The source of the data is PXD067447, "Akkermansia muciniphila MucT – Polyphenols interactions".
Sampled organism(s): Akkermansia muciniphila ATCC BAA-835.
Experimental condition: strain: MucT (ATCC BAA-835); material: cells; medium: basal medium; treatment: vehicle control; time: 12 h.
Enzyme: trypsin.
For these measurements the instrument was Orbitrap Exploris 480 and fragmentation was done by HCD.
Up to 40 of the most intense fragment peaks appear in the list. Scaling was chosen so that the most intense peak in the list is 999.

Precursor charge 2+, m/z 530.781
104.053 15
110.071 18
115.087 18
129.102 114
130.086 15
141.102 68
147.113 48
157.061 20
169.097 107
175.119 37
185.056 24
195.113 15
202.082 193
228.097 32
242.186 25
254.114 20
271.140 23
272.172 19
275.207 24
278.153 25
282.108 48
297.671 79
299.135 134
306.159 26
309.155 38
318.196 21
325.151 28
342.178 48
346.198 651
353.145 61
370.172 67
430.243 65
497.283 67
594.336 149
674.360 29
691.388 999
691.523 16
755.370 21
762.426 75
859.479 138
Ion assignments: 141.102 int. PA-CO, 169.097 int. PA, 175.119 y1+, 185.056 b2-NH3+, 195.113 int. PP, 202.082 b2+, 271.140 a3+, 272.172 y2+, 282.108 b3-NH3+, 297.671 y5++, 299.135 b3+, 342.178 a4+, 346.198 y6++, 353.145 b4-NH3+, 370.172 b4+, 430.243 y8++, 497.283 y4+, 594.336 y5+, 674.360 y6-NH3+, 691.388 y6+, 762.426 y7+, 859.479 y8+
Sequence: SNPAPPPQPR (secure, 99%)
Mods: none
Bond coverage: 7 of 9
Protein's organism: Akkermansia muciniphila
Stretches of unproven order: S1-N2, P7-Q8